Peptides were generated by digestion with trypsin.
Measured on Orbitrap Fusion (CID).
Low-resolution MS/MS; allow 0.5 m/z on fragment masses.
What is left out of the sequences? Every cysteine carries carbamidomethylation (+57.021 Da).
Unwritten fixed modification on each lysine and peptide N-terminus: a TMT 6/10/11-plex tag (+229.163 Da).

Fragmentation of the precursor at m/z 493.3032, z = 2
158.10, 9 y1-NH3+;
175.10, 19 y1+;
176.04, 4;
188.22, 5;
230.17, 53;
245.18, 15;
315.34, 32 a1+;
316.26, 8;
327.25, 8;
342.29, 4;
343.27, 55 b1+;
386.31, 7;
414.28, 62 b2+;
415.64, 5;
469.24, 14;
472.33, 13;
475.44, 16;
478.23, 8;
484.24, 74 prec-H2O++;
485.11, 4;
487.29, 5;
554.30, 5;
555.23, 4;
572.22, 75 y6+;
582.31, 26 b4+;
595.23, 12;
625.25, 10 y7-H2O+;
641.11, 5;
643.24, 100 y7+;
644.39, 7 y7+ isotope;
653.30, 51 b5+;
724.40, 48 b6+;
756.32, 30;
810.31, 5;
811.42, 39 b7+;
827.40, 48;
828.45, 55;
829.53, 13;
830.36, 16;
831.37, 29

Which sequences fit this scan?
{"IAPAAASR": "confident"}

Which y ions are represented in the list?
y1, y6 and y7.

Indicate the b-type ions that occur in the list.
b1, b2, b4, b5, b6 and b7.

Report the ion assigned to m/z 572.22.
m/z 572.22, ion y6+, the last 6 residues (PAAASR), charge 1+.

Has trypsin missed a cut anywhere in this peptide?
There are none.